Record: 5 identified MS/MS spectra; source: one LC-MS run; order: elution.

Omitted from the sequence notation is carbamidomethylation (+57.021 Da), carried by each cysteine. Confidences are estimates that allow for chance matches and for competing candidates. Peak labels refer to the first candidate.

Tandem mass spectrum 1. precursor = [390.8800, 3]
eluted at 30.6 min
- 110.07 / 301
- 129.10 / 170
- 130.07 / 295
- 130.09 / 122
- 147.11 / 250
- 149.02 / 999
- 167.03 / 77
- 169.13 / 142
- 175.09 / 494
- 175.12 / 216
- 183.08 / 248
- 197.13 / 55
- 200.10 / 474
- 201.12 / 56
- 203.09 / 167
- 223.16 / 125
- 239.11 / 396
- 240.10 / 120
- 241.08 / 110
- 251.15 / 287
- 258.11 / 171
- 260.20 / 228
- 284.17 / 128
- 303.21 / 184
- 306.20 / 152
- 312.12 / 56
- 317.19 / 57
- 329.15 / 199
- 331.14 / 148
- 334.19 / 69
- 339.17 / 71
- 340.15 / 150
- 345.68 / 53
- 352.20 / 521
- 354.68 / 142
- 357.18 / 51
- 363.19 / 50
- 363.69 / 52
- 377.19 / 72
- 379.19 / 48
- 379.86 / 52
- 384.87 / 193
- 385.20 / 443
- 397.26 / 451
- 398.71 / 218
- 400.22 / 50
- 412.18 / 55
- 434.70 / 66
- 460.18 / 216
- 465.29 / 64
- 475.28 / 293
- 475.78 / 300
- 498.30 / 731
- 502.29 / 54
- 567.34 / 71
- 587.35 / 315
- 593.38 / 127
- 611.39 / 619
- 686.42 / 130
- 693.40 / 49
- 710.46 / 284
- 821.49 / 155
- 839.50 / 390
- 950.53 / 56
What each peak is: 147.11 y1; 260.20 y2; 397.26 y3; 498.30 y4; 611.39 y5; 306.20 y5++; 710.46 y6; 839.50 y7; 203.09 b2; 331.14 b3; 460.18 b4; 129.10 y1-H2O; 130.09 y1-NH3; 593.38 y5-H2O; 821.49 y7-H2O; 950.53 y8-NH3; 475.28 y8-H2O++; 175.09 a2; 200.10 int AQ; 223.16 int HL-CO; 239.11 int TH; 240.10 int QE-H2O; 251.15 int HL; 258.11 int QE; 329.15 int AQE; 334.19 int LTH-H2O; 339.17 int QEV-H2O; 352.20 int LTH; 357.18 int QEV; 465.29 int LTHL; 110.07 imm H; 475.78 y8-H2O++ 13C
Interpretation: MAQEVLTHLK as its M+1 isotope (fairly high)
Monoisotopic mass: 1168.6274 Da; Matched intensity: 63%; Cleavages seen: 8 of 9; Order not fixed by the main ion series: M1-A2

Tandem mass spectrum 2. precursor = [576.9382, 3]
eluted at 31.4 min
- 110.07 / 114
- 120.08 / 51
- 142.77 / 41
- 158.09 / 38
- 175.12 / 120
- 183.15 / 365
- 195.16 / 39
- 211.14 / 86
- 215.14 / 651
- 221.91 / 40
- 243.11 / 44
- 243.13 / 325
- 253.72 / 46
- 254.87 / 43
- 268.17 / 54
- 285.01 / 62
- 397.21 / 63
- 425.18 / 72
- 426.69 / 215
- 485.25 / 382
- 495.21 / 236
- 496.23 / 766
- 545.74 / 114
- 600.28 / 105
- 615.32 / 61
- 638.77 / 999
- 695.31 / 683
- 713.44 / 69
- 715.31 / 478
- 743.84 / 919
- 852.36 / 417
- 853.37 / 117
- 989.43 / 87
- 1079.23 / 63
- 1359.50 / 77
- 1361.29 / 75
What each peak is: 175.12 y1; 485.25 y3; 600.28 y4; 715.31 y5; 852.36 y6; 426.69 y6++; 495.21 y7++; 545.74 y8++; 638.77 y10++; 695.31 y11++; 743.84 y12++; 496.23 y12+++; 243.13 b2; 158.09 y1-NH3; 215.14 a2; 183.15 int PL-CO; 211.14 int PL; 268.17 int PLG; 397.21 int EPLG; 425.18 int GETH; 110.07 imm H; 120.08 imm F
Interpretation: LEPLGETHHN(deam)DFYR (high)
Monoisotopic mass: 1727.7903 Da; Matched intensity: 89%; Cleavages seen: 10 of 13; Order not fixed by the main ion series: L1-E2, G5-E6, F12-Y13

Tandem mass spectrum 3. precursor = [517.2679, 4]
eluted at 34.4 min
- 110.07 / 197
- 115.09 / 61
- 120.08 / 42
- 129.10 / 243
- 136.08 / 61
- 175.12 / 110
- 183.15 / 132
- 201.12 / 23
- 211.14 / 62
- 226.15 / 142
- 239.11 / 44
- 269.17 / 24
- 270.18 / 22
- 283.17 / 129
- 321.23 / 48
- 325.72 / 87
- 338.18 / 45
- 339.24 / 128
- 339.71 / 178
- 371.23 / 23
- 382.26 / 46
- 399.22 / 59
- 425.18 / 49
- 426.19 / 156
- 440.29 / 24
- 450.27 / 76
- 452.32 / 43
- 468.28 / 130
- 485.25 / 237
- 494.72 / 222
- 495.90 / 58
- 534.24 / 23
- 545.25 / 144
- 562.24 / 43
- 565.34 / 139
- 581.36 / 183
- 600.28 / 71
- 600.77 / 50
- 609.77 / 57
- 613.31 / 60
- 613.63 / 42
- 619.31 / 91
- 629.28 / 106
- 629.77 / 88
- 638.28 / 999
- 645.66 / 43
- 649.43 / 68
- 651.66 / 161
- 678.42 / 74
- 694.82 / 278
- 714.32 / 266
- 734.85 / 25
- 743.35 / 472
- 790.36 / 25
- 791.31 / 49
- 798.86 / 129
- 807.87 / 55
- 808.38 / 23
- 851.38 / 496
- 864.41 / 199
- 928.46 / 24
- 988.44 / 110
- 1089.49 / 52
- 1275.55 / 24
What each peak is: 175.12 y1; 338.18 y2; 485.25 y3; 600.28 y4; 714.32 y5; 851.38 y6; 426.19 y6++; 988.44 y7; 494.72 y7++; 1089.49 y8; 545.25 y8++; 609.77 y9++; 1275.55 y10; 638.28 y10++; 694.82 y11++; 743.35 y12++; 495.90 y12+++; 807.87 y13++; 864.41 y14++; 928.46 y15++; 619.31 y15+++; 651.66 y16+++; 211.14 b2; 339.24 b3; 452.32 b4; 581.36 b5; 678.42 b6; 339.71 b6++; 600.77 y9-H2O++; 629.28 y10-H2O++; 629.77 y10-NH3++; 798.86 y13-H2O++; 321.23 b3-H2O; 183.15 a2; 226.15 int PK; 239.11 int TH; 371.23 int KLE; 425.18 int GETH; 468.28 int PKLE; 565.34 int PKLEP; 110.07 imm H; 120.08 imm F; 136.08 imm Y
Interpretation: LPKLEPLGETHHNDFYR (high)
Monoisotopic mass: 2065.0381 Da; Matched intensity: 84%; Cleavages seen: 16 of 16; Order not fixed by the main ion series: none

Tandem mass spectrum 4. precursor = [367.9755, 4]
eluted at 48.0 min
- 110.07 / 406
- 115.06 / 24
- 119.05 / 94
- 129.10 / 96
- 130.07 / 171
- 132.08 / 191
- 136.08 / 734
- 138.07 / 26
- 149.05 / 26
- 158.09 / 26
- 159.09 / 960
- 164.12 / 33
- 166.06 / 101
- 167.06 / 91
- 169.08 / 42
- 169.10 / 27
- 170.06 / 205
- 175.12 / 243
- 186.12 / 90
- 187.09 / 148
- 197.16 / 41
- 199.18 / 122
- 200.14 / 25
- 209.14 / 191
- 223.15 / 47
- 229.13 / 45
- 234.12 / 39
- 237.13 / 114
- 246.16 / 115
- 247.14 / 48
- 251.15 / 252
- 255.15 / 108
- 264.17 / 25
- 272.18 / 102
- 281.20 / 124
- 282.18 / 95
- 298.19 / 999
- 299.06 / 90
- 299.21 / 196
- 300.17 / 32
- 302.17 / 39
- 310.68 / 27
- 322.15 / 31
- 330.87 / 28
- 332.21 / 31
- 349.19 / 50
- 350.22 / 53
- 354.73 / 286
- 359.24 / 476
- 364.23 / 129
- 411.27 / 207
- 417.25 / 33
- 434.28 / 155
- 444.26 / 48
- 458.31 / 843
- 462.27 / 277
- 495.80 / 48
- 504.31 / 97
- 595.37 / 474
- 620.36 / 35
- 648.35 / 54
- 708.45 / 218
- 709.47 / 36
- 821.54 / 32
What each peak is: 175.12 y1; 246.16 y2; 359.24 y3; 458.31 y4; 595.37 y5; 298.19 y5++; 708.45 y6; 354.73 y6++; 821.54 y7; 411.27 y7++; 504.31 y8++; 186.12 b2; 299.21 b3; 462.27 b4; 648.35 b5; 158.09 y1-NH3; 229.13 y2-NH3; 495.80 y8-NH3++; 169.10 b2-NH3; 281.20 b3-H2O; 282.18 b3-NH3; 444.26 b4-H2O; 434.28 a4; 620.36 a5; 209.14 int HV-CO; 223.15 int LH-CO; 237.13 int HV; 251.15 int LH; 272.18 int WL-CO; 300.17 int WL; 350.22 int LHV; 364.23 int LLH; 110.07 imm H; 136.08 imm Y; 159.09 imm W
Interpretation: KGLYWLLHVIAR (high)
Monoisotopic mass: 1467.8714 Da; Matched intensity: 80%; Cleavages seen: 10 of 11; Order not fixed by the main ion series: K1-G2

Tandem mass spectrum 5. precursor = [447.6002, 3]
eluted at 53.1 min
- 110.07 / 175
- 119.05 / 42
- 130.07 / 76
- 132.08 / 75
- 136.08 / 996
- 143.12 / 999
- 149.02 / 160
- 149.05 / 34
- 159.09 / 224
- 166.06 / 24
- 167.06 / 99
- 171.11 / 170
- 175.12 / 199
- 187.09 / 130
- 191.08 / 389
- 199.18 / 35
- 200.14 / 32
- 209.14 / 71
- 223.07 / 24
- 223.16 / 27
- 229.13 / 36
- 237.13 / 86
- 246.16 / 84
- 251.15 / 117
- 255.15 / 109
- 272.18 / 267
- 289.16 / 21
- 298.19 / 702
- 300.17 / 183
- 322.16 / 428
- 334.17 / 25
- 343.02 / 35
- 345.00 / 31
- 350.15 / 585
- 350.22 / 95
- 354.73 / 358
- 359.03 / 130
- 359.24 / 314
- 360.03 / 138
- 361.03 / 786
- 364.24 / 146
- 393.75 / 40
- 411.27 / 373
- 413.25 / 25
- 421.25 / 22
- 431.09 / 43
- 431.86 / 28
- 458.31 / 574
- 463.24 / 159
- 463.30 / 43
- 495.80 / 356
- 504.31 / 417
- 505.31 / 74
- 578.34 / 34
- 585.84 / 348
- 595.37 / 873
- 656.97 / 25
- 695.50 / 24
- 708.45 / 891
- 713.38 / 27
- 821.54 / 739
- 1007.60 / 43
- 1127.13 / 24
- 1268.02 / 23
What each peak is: 175.12 y1; 246.16 y2; 359.24 y3; 458.31 y4; 595.37 y5; 298.19 y5++; 708.45 y6; 354.73 y6++; 821.54 y7; 411.27 y7++; 504.31 y8++; 585.84 y9++; 171.11 b2; 229.13 y2-NH3; 578.34 y5-NH3; 495.80 y8-NH3++; 143.12 a2; 209.14 int HV-CO; 223.16 int LH-CO; 237.13 int HV; 251.15 int LH; 272.18 int WL-CO; 300.17 int WL; 322.16 int YW-CO; 350.15 int YW; 350.22 int LHV; 364.24 int LLH; 413.25 int WLL; 421.25 int HVIA; 463.24 int LYW; 110.07 imm H; 136.08 imm Y; 159.09 imm W
Interpretation: GLYWLLHVIAR (high)
Monoisotopic mass: 1339.7765 Da; Matched intensity: 80%; Cleavages seen: 9 of 10; Order not fixed by the main ion series: G1-L2

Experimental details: The sample material stems from Homo sapiens. The peptides result from digestion with trypsin. Tandem mass spectra were obtained by HCD.